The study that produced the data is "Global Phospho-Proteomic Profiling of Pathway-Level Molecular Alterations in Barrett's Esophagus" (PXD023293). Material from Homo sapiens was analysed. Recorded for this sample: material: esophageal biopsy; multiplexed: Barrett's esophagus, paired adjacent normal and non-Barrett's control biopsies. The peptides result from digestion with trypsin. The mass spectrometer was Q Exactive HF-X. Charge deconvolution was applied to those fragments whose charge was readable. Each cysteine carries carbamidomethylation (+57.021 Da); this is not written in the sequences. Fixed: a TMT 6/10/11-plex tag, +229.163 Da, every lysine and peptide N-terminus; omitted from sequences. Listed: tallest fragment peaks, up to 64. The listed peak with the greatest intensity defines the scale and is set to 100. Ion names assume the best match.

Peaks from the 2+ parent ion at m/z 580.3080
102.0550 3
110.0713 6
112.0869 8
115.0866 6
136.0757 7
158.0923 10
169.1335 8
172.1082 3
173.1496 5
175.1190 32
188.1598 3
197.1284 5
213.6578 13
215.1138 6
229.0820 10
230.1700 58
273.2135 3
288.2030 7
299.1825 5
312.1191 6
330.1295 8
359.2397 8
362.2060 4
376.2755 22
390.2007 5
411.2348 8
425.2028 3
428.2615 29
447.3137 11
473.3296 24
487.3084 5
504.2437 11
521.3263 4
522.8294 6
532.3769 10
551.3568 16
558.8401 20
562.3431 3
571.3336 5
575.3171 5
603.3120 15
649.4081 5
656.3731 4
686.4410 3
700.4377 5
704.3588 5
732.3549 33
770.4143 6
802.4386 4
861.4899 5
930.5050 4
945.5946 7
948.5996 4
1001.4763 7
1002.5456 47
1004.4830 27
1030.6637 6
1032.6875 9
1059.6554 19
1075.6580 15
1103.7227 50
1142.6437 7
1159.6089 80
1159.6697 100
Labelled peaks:
175.1190: y1
428.2615: y4
656.3731: y6
770.4143: y7
390.2007: b1
504.2437: b2
603.3120: b3
732.3549: b4
158.0923: y1-NH3
215.1138: y2-NH3
411.2348: y4-NH3
362.2060: a1
575.3171: a3
704.3588: a4
1159.6089: prec
102.0550: immonium E
112.0869: immonium R-NH3
230.1700: cleaved tag
Proposed sequence: CNVEPVGR
Confidence: fairly high
Not ruled out: none in contention
Elemental formula: C45[13C]4H83N14[15N]O15S
Calculated mass: 1158.6018 Da
Bond coverage: 5 of 7
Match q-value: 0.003
Source protein: Mediator of DNA damage checkpoint protein 1 (MDC1, Q14676)
Species: Homo sapiens
Order not shown by the fragments: P5-G7